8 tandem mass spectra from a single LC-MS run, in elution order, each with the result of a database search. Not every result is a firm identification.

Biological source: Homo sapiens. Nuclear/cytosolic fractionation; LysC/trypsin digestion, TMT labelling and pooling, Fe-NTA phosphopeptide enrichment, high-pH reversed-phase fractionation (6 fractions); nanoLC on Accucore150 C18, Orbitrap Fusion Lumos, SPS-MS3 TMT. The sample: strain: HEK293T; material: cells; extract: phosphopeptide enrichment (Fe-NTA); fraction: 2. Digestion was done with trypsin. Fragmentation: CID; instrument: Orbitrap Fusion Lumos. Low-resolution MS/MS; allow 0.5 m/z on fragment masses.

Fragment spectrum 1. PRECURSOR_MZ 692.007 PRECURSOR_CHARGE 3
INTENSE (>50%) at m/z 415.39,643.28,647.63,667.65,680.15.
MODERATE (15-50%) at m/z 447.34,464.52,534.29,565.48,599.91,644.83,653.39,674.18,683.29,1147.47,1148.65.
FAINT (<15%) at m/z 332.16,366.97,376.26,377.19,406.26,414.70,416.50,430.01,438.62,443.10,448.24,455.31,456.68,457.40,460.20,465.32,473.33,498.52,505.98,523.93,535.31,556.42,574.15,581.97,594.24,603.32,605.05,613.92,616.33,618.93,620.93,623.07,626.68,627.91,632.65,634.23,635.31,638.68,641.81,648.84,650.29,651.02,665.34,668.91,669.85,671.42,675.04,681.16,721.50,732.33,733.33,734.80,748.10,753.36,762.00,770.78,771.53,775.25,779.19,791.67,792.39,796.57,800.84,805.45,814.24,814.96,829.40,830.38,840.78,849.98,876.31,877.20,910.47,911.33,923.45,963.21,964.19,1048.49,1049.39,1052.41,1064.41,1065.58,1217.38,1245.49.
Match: [TMT6plex]-SATDGNTSTT[Phospho]PPTSAK[TMT6plex]
Match confidence: 80%
Alternative assignments: [TMT6plex]-SATDGNTS[Phospho]TTPPTSAK[TMT6plex] (10%); [TMT6plex]-SATDGNTST[Phospho]TPPTSAK[TMT6plex] (5%)
Localization is not certain.
Protein match: Cullin-4B (CUL4B, Q13620) | Residues: 40-55 | Organism: Homo sapiens
Fragment annotation (first sequence):
376.26  y1
377.19  y1 isotope
415.39  y6^2+
447.34  y2
448.24  y2 isotope
505.98  y7^2+
534.29  y3
535.31  y3 isotope
556.42  y8^2+
599.91  y9^2+
623.07  b11-98^2+ or b10^2+
643.28  b5-18
650.29  y10^2+
671.42  b12-98^2+
732.33  y5
733.33  y5 isotope
775.25  b6
805.45  b14-18^2+
829.40  y6
876.31  b7
877.20  b7 isotope
1064.41  b9
1065.58  b9 isotope
1147.47  b10-98
1148.65  b10-98 isotope
1245.49  b10

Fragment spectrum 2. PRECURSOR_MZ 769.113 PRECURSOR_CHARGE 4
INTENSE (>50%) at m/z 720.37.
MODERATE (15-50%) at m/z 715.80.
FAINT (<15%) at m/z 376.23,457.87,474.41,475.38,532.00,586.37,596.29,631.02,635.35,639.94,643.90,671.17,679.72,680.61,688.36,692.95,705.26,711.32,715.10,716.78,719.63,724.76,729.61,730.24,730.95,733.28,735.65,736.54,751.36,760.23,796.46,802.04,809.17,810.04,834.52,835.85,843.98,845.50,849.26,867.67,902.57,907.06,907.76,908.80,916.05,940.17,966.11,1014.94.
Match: [TMT6plex]-SGK[TMT6plex]NS[Phospho]QEDSEDS[Phospho]EDK[TMT6plex]DVK[TMT6plex]
Match confidence: 55%
Alternative assignments: [TMT6plex]-S[Phospho]GK[TMT6plex]NSQEDSEDS[Phospho]EDK[TMT6plex]DVK[TMT6plex] (35%); [TMT6plex]-SGK[TMT6plex]NS[Phospho]QEDS[Phospho]EDSEDK[TMT6plex]DVK[TMT6plex] (5%)
Localization is not certain.
Protein match: Nuclear ubiquitous casein and cyclin-dependent kinase substrate 1 (NUCKS1, Q9H1E3) | Residues: 50-67 | Organism: Homo sapiens
Fragment annotation (first sequence):
457.87  b5-98^2+
474.41  y4^2+
631.02  y7-98^2+
643.90  b8-98^2+
692.95  b8^2+
736.54  b9^2+

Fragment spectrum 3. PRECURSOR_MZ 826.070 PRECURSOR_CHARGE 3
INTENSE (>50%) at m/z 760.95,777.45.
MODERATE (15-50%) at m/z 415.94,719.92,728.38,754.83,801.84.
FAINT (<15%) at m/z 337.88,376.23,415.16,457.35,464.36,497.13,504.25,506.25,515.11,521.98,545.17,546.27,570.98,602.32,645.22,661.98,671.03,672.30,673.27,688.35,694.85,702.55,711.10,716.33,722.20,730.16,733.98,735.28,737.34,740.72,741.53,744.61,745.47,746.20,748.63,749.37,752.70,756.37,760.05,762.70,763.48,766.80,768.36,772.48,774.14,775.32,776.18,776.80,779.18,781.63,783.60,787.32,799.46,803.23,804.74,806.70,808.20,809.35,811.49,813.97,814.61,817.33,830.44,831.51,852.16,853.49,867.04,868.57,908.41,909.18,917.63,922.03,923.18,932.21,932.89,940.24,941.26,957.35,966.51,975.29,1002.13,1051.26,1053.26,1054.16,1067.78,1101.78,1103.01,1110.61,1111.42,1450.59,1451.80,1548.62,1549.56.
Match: [TMT6plex]-AEDGATPS[Phospho]PSNET[Phospho]PK[TMT6plex]K[TMT6plex]
Match confidence: 85%
Alternative assignments: [TMT6plex]-AEDGATPSPS[Phospho]NET[Phospho]PK[TMT6plex]K[TMT6plex] (5%); [TMT6plex]-AEDGAT[Phospho]PSPSNET[Phospho]PK[TMT6plex]K[TMT6plex] (5%)
Localization is not certain.
Mods: a TMT 6/10/11-plex tag on the N-terminus, phosphorylation on S8, phosphorylation on T13, a TMT 6/10/11-plex tag on K15 and a TMT 6/10/11-plex tag on K16 | Explained intensity: 31% | Bonds covered: 6 of 15 | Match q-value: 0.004 | Protein match: Myristoylated alanine-rich C-kinase substrate (MARCKS, P29966) | Residues: 138-153 | Organism: Homo sapiens
Fragment annotation (first sequence):
376.23  y1
415.94  y3^2+
457.35  y4-98^2+
545.17  b3
546.27  b3 isotope
671.03  y8-98^2+
673.27  b5
719.92  y8^2+
754.83  y9-98^2+
756.37  b6-18
774.14  b6
775.32  b6 isotope
830.44  y3
831.51  y3 isotope
852.16  y10^2+
917.63  y13-98^2+
966.51  y13^2+
1548.62  b13-98
1549.56  b13-98 isotope

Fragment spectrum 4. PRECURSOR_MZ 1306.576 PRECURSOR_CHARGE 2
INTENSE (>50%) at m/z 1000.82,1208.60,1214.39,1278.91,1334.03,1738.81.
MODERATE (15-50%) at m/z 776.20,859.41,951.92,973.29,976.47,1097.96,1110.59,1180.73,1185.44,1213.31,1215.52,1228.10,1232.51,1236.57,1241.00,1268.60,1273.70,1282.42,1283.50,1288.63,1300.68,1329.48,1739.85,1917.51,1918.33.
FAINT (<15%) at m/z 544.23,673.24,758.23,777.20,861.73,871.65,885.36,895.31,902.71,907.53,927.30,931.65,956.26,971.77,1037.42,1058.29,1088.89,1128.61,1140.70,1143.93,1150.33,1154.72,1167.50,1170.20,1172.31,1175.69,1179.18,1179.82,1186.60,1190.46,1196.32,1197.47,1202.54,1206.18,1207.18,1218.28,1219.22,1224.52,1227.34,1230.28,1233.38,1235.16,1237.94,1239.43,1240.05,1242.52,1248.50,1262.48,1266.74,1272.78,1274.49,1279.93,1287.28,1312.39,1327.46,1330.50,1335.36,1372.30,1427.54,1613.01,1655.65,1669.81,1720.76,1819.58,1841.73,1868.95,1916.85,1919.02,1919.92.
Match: [TMT6plex]-SVQEGENPDDGVRGS[Phospho]PPEDYR
Match confidence: 99%
Alternative assignments: none
Mods: a TMT 6/10/11-plex tag on the N-terminus and phosphorylation on S15 | Explained intensity: 31% | Bonds covered: 8 of 20 | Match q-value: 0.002 | Protein match: RNA-binding protein 34 (RBM34, P42696) | Residues: 14-34 | Organism: Homo sapiens
Fragment annotation:
544.23  b3
673.24  b4
758.23  y6-18
776.20  y6
777.20  y6 isotope
859.41  b6
956.26  b7-17
973.29  b7
1058.29  y9-98
1088.89  b19-98^2+
1167.50  b9-18
1185.44  b9
1186.60  b9 isotope
1214.39  y11-98
1215.52  y11-98 isotope
1282.42  b10-18
1300.68  b10
1312.39  y11
1329.48  y12-98
1330.50  y12-98 isotope
1427.54  y12
1655.65  y15-98
1669.81  b14
1738.81  b15-98
1739.85  b15-98 isotope
1819.58  b15-17
1841.73  y17-98
1916.85  b16-17

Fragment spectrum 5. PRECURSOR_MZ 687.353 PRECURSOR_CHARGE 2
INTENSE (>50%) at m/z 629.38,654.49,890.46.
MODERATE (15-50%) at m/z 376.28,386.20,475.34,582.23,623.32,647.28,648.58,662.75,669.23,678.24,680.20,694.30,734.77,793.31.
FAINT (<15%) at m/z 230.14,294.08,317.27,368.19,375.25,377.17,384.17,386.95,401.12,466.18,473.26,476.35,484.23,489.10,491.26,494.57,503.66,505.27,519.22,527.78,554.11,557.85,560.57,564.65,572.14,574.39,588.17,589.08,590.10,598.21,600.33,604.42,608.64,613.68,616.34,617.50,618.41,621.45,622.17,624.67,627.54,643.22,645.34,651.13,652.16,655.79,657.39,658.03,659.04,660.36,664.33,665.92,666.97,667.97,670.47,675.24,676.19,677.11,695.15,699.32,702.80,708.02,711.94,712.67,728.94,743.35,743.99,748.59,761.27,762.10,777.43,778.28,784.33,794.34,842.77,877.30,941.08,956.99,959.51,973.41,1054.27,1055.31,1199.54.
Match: [TMT6plex]-SS[Phospho]PVPPVPER
Match confidence: 95%
Alternative assignments: none
Mods: a TMT 6/10/11-plex tag on the N-terminus and phosphorylation on S2 | Explained intensity: 28% | Bonds covered: 7 of 9 | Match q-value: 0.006 | Protein match: Protein FAM83H (FAM83H, Q6ZRV2) | Residues: 924-933 | Organism: Homo sapiens
Fragment annotation:
317.27  b1
386.20  b2-98
401.12  y3
466.18  b2-18
484.23  b2
582.23  b4-98
652.16  a4
678.24  parent-18^2+
680.20  b4
694.30  y6
695.15  y6 isotope
777.43  b5
793.31  y7
794.34  y7 isotope
890.46  y8
959.51  y9-98
973.41  b7
1199.54  b9

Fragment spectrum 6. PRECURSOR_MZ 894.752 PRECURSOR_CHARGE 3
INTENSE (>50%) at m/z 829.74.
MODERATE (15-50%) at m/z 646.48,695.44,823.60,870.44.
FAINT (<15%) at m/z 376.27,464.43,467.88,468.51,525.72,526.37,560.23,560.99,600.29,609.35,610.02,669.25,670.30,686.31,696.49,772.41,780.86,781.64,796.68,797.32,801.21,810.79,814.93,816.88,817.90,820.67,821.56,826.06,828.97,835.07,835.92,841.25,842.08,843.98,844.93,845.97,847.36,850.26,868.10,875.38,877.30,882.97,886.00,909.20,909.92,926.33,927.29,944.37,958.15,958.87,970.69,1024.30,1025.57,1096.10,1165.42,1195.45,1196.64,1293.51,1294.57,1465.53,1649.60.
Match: [TMT6plex]-AGLES[Phospho]GAEPGDGDS[Phospho]DTTK[TMT6plex]K[TMT6plex]
Match confidence: 95%
Alternative assignments: none
Mods: a TMT 6/10/11-plex tag on the N-terminus, phosphorylation on S5, phosphorylation on S14, a TMT 6/10/11-plex tag on K18 and a TMT 6/10/11-plex tag on K19 | Explained intensity: 58% | Bonds covered: 7 of 18 | Protein match: H/ACA ribonucleoprotein complex subunit DKC1 (DKC1, O60832) | Residues: 481-499 | Organism: Homo sapiens
Fragment annotation:
376.27  y1
468.51  y4^2+
560.23  y6-98^2+
600.29  b4
609.35  y6^2+
646.48  y8-98^2+
669.25  b5-98
670.30  b5-98 isotope
695.44  y8^2+ or y15^3+
780.86  y11-98^2+
797.32  b7-98
829.74  y11^2+
958.87  y14^2+
1024.30  b8
1195.45  b11-98
1196.64  b11-98 isotope
1293.51  b11
1294.57  b11 isotope
1649.60  b15-98

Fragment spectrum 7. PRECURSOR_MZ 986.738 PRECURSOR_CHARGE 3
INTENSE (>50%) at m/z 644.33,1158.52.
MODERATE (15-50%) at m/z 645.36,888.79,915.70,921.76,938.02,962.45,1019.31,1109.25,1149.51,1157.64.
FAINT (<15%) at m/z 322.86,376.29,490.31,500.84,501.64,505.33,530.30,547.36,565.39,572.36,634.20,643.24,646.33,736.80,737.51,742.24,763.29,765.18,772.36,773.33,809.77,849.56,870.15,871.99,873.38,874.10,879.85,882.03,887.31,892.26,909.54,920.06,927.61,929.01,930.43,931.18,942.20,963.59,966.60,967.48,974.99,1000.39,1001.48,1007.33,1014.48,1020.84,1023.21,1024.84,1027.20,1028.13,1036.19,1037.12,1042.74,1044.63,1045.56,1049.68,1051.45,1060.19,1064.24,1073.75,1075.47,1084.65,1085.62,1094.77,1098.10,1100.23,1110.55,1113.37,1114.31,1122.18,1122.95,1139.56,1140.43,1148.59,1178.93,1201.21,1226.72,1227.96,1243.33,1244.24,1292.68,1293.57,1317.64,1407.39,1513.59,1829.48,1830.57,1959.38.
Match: [TMT6plex]-C[Carbamidomethyl]SSSSGGGS[Phospho]S[Phospho]GDEDGLELDGAPGGGK[TMT6plex]
Match confidence: 25%
Alternative assignments: [TMT6plex]-C[Carbamidomethyl]SSSS[Phospho]GGGS[Phospho]SGDEDGLELDGAPGGGK[TMT6plex] (10%); [TMT6plex]-C[Carbamidomethyl]SSSS[Phospho]GGGSS[Phospho]GDEDGLELDGAPGGGK[TMT6plex] (10%); [TMT6plex]-C[Carbamidomethyl]SSS[Phospho]SGGGS[Phospho]SGDEDGLELDGAPGGGK[TMT6plex] (10%); other (45%)
Localization is not certain.
Fragment annotation (first sequence):
376.29  y1
490.31  y3
547.36  y4
644.33  y5
645.36  y5 isotope
763.29  y14-18^2+
772.36  y7 or y14^2+
809.77  b15-98^2+
887.31  y8
915.70  b16^2+
942.20  y17^2+
1000.39  y9
1036.19  b18^2+
1109.25  b21-98^2+
1157.64  b22-98^2+ or b21^2+
1243.33  b10
1244.24  b10 isotope
1829.48  b16
1830.57  b16 isotope

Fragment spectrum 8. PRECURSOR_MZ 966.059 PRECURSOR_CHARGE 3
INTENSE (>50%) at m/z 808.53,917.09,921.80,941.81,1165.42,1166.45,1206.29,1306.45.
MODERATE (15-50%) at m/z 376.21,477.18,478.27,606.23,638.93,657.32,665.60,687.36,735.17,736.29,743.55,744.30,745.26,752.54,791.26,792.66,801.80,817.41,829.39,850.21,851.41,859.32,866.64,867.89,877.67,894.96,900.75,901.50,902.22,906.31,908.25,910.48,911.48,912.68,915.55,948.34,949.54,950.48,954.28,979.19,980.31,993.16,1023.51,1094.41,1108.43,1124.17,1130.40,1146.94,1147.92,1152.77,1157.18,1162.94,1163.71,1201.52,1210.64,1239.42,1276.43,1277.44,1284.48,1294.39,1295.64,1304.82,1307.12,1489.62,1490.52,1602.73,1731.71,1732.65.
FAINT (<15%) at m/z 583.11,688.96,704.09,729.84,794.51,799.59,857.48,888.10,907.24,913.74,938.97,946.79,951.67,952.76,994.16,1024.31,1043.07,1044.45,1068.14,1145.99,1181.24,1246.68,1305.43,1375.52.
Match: [TMT6plex]-STSGNDDSTS[Phospho]LDLEWEDEEGMNR
Match confidence: 70%
Alternative assignments: [TMT6plex]-STSGNDDS[Phospho]TSLDLEWEDEEGMNR (15%); [TMT6plex]-STSGNDDST[Phospho]SLDLEWEDEEGMNR (10%)
Localization is not certain.
Protein match: AP-1 complex-associated regulatory protein (AP1AR, Q63HQ0) | Residues: 196-218 | Organism: Homo sapiens
Fragment annotation (first sequence):
477.18  y4
478.27  y4 isotope
606.23  y5
638.93  b11-98^2+
735.17  y6
736.29  b12-18^2+
745.26  b12^2+
791.26  b6
801.80  b13^2+
817.41  b14-98^2+
850.21  y7
857.48  b14-18^2+
866.64  b14^2+
906.31  b7
910.48  b15-98^2+
950.48  b15-18^2+
979.19  y8
980.31  y8 isotope
1094.41  b9
1145.99  b18^2+
1165.42  y9
1166.45  y9 isotope
1201.52  b19-18^2+
1210.64  b19^2+
1276.43  y10-18
1294.39  y10
1295.64  b21-18^2+
1304.82  b21^2+
1489.62  b12
1490.52  b12 isotope
1602.73  b13
1731.71  b14
1732.65  b14 isotope